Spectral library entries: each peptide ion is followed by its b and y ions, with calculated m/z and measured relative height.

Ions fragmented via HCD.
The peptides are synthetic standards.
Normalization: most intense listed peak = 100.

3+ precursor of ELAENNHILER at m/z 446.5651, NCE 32
175.119	50	y1
243.134	8	b2
304.162	26	y2
314.171	1	b3
334.198	36	y5²⁺
391.219	23	y6²⁺
417.246	91	y3
448.241	62	y7²⁺
512.762	44	y8²⁺
530.330	77	y4
548.281	100	y9²⁺
604.823	3	y10²⁺
667.389	44	y5
781.432	16	y6
895.474	16	y7
921.442	2	b8
1024.517	2	y8

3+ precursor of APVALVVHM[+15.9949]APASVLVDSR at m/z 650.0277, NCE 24
169.097	81	b2
175.119	4	y1
238.627	1	y4²⁺
262.151	65	y2
268.166	63	b3
295.169	6	y5²⁺
339.203	45	b4
344.703	4	y6²⁺
377.178	21	y3
388.219	3	y7²⁺
394.245	6	b8²⁺
452.287	26	b5
467.763	60	b9²⁺
472.264	81	y9²⁺
476.246	59	y4
503.281	87	b10²⁺
507.783	4	y10²⁺
551.355	16	b6
551.807	19	b11²⁺
581.300	5	y11²⁺
587.326	40	b12²⁺
589.330	86	y5
630.842	25	b13²⁺
649.830	52	y12²⁺
680.376	11	b14²⁺
688.399	20	y6
699.364	28	y13²⁺
736.918	10	b15²⁺
748.898	41	y14²⁺
775.431	33	y7
786.453	4	b16²⁺
787.482	5	b8
805.440	50	y15²⁺
840.959	100	y16²⁺
846.468	16	y8
890.493	75	y17²⁺
934.518	6	b9
939.019	8	y18²⁺
943.521	61	y9
1005.555	28	b10
1014.558	11	y10
1161.593	5	y11
1173.645	3	b12
1260.677	2	b13
1298.652	1	y12
1359.745	3	b14

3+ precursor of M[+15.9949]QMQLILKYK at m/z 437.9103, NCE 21
147.113	12	y1
276.101	21	b2
276.181	10	y4²⁺
310.176	16	y2
332.723	13	y5²⁺
389.265	6	y6²⁺
407.142	8	b3
453.295	21	y7²⁺
518.815	100	y8²⁺
535.200	35	b4
551.355	95	y4
582.844	18	y9²⁺
648.284	57	b5
664.439	24	y5
761.368	7	b6
777.523	9	y6

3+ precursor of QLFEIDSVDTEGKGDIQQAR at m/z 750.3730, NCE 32
175.119	16	y1
242.150	34	b2
246.156	10	y2
374.215	11	y3
389.218	12	b3
458.254	11	y8²⁺
486.765	21	y9²⁺
502.273	14	y4
518.261	3	b4
551.286	4	y10²⁺
601.810	40	y11²⁺
615.357	40	y5
659.323	31	y12²⁺
708.857	14	y13²⁺
730.384	18	y6
752.374	68	y14²⁺
787.406	98	y7
809.887	100	y15²⁺
866.429	74	y16²⁺
915.501	18	y8
930.950	38	y17²⁺
972.522	56	y9
1004.485	73	y18²⁺
1061.027	4	y19²⁺
1101.565	20	y10
1202.612	22	y11
1317.639	37	y12
1503.740	4	y14
1618.767	3	y15

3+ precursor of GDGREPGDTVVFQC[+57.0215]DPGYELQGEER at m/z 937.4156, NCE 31
175.119	9	y1
304.162	13	y2
386.178	2	b4
433.204	2	y3
443.188	4	b9²⁺
490.226	20	y4
492.723	8	b10²⁺
515.221	4	b5
542.257	5	b11²⁺
589.278	30	y10²⁺
612.274	3	b6
618.284	14	y5
646.791	2	y11²⁺
669.295	4	b7
731.368	19	y6
759.836	2	b14²⁺
784.322	14	b8
860.411	19	y7
885.370	10	b9
984.438	25	b10
1023.474	7	y8
1080.496	14	y9
1083.506	24	b11
1177.548	100	y10
1230.575	7	b12
1292.575	9	y11
1358.634	4	b13
1452.606	11	y12
1580.665	5	y13
1633.691	8	b15
1727.733	3	y14

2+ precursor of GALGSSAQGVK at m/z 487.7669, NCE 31
129.066	9	b2
147.113	13	y1
242.150	6	b3
299.171	4	b4
303.203	8	y3
423.738	9	y9²⁺
431.261	3	y4
589.330	16	y6
676.362	33	y7
733.384	100	y8
846.468	14	y9

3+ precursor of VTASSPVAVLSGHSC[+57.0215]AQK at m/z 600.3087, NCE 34
147.113	64	y1
201.123	100	b2
275.171	36	y2
579.290	15	y11²⁺
593.271	10	y5
677.351	55	y13²⁺
720.867	12	y14²⁺
730.330	10	y6
764.383	13	y15²⁺
787.352	33	y7
874.384	48	y8
987.468	66	y9
1086.536	49	y10
1157.573	43	y11

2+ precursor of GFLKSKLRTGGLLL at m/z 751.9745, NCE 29
132.102	4	y1
205.097	23	b2
245.186	8	y2
318.181	13	b3
446.276	5	b4
516.322	2	b9²⁺
529.340	2	y10²⁺
533.308	10	b5
544.832	4	b10²⁺
573.343	9	b11²⁺
593.388	27	y11²⁺
629.885	45	b12²⁺
649.930	27	y12²⁺
661.403	4	b6
686.427	86	b13²⁺
729.462	19	y7
774.487	4	b7
842.546	29	y8
930.588	6	b8
970.641	27	y9
1057.673	100	y10
1145.679	3	b11
1185.768	32	y11
1258.763	9	b12
1298.852	7	y12

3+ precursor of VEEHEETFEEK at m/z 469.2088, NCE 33
147.113	51	y1
229.118	18	b2
276.155	56	y2
276.637	2	y4²⁺
312.635	1	b5²⁺
358.161	1	b3
377.156	1	b6²⁺
405.198	16	y3
495.220	6	b4
524.733	100	y8²⁺
552.266	25	y4
589.254	20	y9²⁺
624.262	5	b5
653.314	30	y5
653.775	53	y10²⁺
753.305	5	b6
782.357	33	y6
854.353	7	b7
911.399	52	y7
1001.421	2	b8
1048.458	11	y8

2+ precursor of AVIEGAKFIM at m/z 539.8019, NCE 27
150.058	27	y1
171.113	28	b2
263.142	100	y2
284.197	10	b3
454.749	10	y8²⁺
666.364	35	y6
795.407	29	y7
816.461	19	b8
908.491	25	y8
929.545	16	b9

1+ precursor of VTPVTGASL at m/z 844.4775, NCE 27
201.123	2	b2
219.134	5	y2
290.171	1	y3
298.176	27	b3
347.193	1	y4
397.245	9	b4
448.240	28	y5
498.292	8	b5
547.309	1	y6
555.314	6	b6
626.351	37	b7
644.361	100	y7
713.383	8	b8
745.409	4	y8

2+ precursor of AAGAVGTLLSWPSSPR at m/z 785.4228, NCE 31
143.081	4	b2
175.119	1	y1
200.103	29	b3
271.140	40	b4
272.172	9	y2
359.204	3	y3
370.208	9	b5
427.230	3	b6
446.236	4	y4
465.246	1	y8²⁺
528.278	3	b7
543.289	63	y5
641.362	4	b8
729.368	30	y6
754.446	1	b9
816.400	61	y7
841.478	1	b10
929.484	53	y8
1042.568	28	y9
1143.616	21	y10
1200.637	100	y11
1299.706	28	y12
1370.743	2	y13
1427.764	4	y14

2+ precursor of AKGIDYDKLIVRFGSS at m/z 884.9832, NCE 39
106.050	3	y1
193.082	4	y2
200.139	40	b2
257.161	30	b3
370.245	9	b4
485.272	11	b5
553.273	25	y5
652.341	40	y6
763.362	5	b7
765.425	53	y7
785.417	8	y14²⁺
849.465	6	y15²⁺
878.509	63	y8
1006.604	100	y9
1121.631	43	y10
1284.695	41	y11
1399.722	40	y12
1569.827	15	y14

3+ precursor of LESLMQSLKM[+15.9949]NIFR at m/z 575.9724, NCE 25
175.119	1	y1
243.134	27	b2
322.187	1	y2
330.166	3	b3
412.726	1	y6²⁺
435.271	1	y3
443.250	1	b4
469.268	1	y7²⁺
512.784	2	y8²⁺
549.314	1	y4
574.291	1	b5
576.813	8	y9²⁺
642.334	10	y10²⁺
696.350	1	y5
698.876	7	y11²⁺
742.392	100	y12²⁺
776.399	1	b13²⁺
806.913	22	y13²⁺
824.445	1	y6
1024.561	1	y8
1152.619	1	y9